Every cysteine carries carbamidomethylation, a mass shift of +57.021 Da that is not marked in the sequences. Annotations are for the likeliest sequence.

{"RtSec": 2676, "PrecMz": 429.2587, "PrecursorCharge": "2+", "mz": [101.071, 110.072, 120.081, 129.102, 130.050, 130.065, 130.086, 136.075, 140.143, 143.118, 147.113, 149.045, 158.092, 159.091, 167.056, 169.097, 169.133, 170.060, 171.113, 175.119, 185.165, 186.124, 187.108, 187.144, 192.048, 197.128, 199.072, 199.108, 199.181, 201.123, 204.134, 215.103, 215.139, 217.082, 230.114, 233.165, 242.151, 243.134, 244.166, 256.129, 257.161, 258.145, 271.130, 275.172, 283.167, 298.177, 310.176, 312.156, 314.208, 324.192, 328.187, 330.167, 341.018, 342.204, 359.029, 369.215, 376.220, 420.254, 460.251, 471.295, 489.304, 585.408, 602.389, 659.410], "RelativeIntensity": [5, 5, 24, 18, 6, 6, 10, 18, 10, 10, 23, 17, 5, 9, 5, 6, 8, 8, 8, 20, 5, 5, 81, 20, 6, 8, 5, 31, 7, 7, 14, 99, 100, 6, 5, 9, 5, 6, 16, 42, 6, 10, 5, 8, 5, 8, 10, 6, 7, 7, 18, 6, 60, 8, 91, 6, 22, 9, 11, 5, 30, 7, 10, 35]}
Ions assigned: 147.113 [y1+], 275.172 [y2+], 376.220 [y3+], 489.304 [y4+], 602.389 [y5+], 659.410 [y6+], 199.108 [b2+], 256.129 [b3+], 369.215 [b4+], 129.102 [y1-H2O+], 130.086 [y1-NH3+], 257.161 [y2-H2O+], 258.145 [y2-NH3+], 471.295 [y4-H2O+], 171.113 [a2+], 420.254 [prec-H2O++], 242.151 [int. AGL], 101.071 [immonium Q]
First choice: (+27.99)-VAGLLTQK
Estimated probability: 0.90
Elemental formula: C38H68N10O12
Monoisotopic mass: 856.5018 Da
Error: +1.2 ppm
Matched intensity: 26%
Cleavages seen: 6 of 7
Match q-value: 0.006
Protein's organism: Homo sapiens
Measured neutral mass: 856.503 Da

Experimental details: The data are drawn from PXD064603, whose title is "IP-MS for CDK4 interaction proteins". Material from Homo sapiens was analysed. Sample conditions: strain: HEK-293T; material: cells; genotype: Flag-CDK4 overexpression; treatment: anti-Flag immunoprecipitation; time: 48 h after transfection; extract: Flag M2-agarose pull-down, SDS-PAGE. Proteins were cut into peptides with trypsin. The peptide ions were fragmented by HCD; the mass spectrometer was Orbitrap Fusion Lumos.